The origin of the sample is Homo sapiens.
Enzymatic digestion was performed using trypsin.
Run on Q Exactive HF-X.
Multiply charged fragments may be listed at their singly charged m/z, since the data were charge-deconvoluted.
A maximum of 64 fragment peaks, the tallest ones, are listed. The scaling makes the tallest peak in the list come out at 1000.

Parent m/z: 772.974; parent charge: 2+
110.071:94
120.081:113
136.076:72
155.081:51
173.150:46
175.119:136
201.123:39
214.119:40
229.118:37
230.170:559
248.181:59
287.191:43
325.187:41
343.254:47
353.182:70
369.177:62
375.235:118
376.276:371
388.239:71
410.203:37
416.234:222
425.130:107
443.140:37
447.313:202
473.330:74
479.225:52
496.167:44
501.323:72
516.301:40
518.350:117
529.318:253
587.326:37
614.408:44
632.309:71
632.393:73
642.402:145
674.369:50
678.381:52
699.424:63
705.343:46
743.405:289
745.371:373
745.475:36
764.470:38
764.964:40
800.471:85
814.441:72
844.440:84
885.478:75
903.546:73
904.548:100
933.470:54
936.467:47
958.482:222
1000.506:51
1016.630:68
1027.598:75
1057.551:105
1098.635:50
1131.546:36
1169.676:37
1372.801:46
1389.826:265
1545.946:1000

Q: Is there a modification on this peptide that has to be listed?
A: Yes, the peptide carries a TMT 6/10/11-plex tag on the N-terminus and a TMT 6/10/11-plex tag on K11.

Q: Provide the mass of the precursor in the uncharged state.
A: Applying (m/z − 1.00728) × 2 yields 1543.933 Da.

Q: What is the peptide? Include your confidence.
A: [+229.1629]-GELIGTLNAAK[+229.1629]
P(correct): 99%

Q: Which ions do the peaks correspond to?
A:
m/z 230.17: cleaved tag
m/z 287.19: b1+
m/z 376.28: y1+
m/z 388.24: a2+
m/z 416.23: b2+
m/z 447.31: y2+
m/z 501.32: a3+
m/z 518.35: y3+
m/z 529.32: b3+
m/z 614.41: a4+
m/z 632.39: y4+
m/z 642.40: b4+
m/z 699.42: b5+
m/z 745.48: y5+
m/z 800.47: b6+
m/z 903.55: y7+
m/z 1016.63: y8+
m/z 1027.60: b8+
m/z 1098.64: b9+
m/z 1169.68: b10+